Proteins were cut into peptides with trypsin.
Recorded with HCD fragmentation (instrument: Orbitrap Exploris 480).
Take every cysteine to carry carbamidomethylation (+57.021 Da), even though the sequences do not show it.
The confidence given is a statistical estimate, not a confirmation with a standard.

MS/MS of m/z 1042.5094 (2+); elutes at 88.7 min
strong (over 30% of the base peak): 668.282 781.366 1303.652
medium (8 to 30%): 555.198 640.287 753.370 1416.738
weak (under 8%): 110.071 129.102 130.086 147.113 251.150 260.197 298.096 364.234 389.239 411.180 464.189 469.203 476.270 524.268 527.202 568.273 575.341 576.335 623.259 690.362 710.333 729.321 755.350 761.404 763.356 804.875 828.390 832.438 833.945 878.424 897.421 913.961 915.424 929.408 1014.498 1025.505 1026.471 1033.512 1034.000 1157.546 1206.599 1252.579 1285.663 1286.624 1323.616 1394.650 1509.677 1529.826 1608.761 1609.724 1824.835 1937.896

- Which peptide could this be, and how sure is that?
  AGECHLIPYPNAADVSELK (99%)

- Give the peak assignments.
    110.071 imm H
  129.102 y1-H2O
  130.086 y1-NH3
  147.113 y1
  251.150 internal HL
  260.197 y2
  298.096 internal CH
  364.234 internal HLI
  389.239 y3
  411.180 internal CHL
  469.203 internal PNAAD
  476.270 y4
  524.268 internal CHLI
  527.202 a5
  555.198 b5
  568.273 internal PNAADV
  575.341 y5
  640.287 a6
  668.282 b6
  690.362 y6
  753.370 a7
  755.350 b14^2
  761.404 y7
  763.356 b7-H2O
  781.366 b7
  804.875 b15^2
  832.438 y8
  833.945 y15^2
  878.424 b8
  913.961 y16^2
  1033.512 precursor-H2O^2
  1034.000 precursor-NH3^2
  1206.599 y11
  1252.579 b11
  1286.624 y12-NH3
  1303.652 y12
  1323.616 b12
  1394.650 b13
  1416.738 y13
  1509.677 b14
  1529.826 y14
  1608.761 b15
  1824.835 b17
  1937.896 b18

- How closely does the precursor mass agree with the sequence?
  From the calculated m/z, 1042.5095, an error of -0.1 ppm follows.

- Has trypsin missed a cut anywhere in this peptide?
  The peptide contains none.

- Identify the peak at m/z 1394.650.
  That's b13 at m/z 1394.650, in other words the first 13 residues (AGECHLIPYPNAA), charge 1+.

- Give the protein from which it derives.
  Dipeptide binding component of ABC transporter (dppA, Q1ML81, Rhizobium johnstonii), residues 255 to 273 (not unique: other genes encoding it, 4).